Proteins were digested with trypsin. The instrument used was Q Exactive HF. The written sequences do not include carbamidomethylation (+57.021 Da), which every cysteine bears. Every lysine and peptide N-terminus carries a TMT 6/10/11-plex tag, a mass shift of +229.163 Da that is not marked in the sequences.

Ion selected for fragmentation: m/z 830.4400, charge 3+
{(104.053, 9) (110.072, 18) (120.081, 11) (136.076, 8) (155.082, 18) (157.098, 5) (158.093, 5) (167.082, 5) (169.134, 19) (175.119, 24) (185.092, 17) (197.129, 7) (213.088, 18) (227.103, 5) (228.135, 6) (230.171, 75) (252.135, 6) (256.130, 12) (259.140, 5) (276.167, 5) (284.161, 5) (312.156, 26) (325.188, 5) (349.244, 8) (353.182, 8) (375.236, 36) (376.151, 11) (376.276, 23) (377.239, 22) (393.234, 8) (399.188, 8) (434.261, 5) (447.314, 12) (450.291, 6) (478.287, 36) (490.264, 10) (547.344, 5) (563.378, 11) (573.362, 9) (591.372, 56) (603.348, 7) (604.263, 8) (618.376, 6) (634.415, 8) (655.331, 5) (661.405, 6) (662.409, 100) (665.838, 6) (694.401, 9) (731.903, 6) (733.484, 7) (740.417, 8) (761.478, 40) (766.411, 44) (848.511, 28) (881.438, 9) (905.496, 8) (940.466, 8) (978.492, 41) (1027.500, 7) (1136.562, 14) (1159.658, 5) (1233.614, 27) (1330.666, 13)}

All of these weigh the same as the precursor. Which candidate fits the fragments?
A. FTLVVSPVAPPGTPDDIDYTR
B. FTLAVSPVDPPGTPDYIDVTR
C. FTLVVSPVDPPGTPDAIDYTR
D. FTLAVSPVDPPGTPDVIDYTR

Option B, FTLAVSPVDPPGTPDYIDVTR.

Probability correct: 90%
Fragment ions: y1 = 175.12; y2 = 276.17; y3 = 375.24; y4 = 490.26; y5 = 603.35; y6 = 766.41; y7 = 881.44; y8 = 978.49; y10 = 1136.56; y11 = 1233.61; y12 = 1330.67; y12^2 = 665.84; b1 = 377.24; b2 = 478.29; b3 = 591.37; b4 = 662.41; b5 = 761.48; b6 = 848.51; b9 = 1159.66; y1-17 = 158.09; y2-17 = 259.14; b3-18 = 573.36; a1 = 349.24; a2 = 450.29; a3 = 563.38; a4 = 634.42; a5 = 733.48; PG internal = 155.08; SP-28 internal = 157.10; SP-18 internal = 167.08; PV-28 internal = 169.13; SP internal = 185.09; PV internal = 197.13; DP internal = 213.09; PPG internal = 252.14; PGT internal = 256.13; VSP internal = 284.16; PVD internal = 312.16; PPGT internal = 353.18; PDY internal = 376.15; SPVD internal = 399.19; PDYID internal = 604.26; immonium F = 120.08; immonium Y = 136.08; whole tag = 230.17